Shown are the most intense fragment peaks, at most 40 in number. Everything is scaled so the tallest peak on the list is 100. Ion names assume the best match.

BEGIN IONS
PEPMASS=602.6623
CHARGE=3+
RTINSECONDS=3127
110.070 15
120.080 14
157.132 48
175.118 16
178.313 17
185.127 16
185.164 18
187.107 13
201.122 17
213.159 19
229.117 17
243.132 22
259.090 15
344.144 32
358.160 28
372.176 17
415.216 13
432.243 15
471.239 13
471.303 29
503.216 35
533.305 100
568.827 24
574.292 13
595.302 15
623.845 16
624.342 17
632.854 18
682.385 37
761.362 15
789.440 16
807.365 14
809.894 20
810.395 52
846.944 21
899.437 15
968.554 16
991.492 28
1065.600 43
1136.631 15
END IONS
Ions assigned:
- internal LA-CO, 157.132
- internal LA, 185.127
- a(2), 201.122
- b(2), 229.117
- b(3), 344.144
- y(4), 471.303
- y(10) 2+, 533.305
- y(11) 2+, 568.827
- y(12)-H2O 2+, 623.845
- y(12)-NH3 2+, 624.342
- y(12) 2+, 632.854
- y(13) 2+, 682.385
- y(15) 2+, 789.440
- y(16) 2+, 846.944
- y(9), 968.554
- y(10), 1065.600
- y(11), 1136.631
Candidate sequences:
#1 IDDVVQAPPTLADPARK | 99%
Modified residues: none
Molecular formula: C79H132N22O26
Intensity explained: 52%
Cleavages seen: 9 of 16
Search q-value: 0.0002
Precursor neutral mass: 1804.965 Da
Order not fixed by the main ion series: P9-D13, P14-K17

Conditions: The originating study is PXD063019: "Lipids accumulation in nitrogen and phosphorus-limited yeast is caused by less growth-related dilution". The study covers Yarrowia lipolytica and Rhodotorula toruloides. Protein cleavage by trypsin. Fragmentation used: HCD.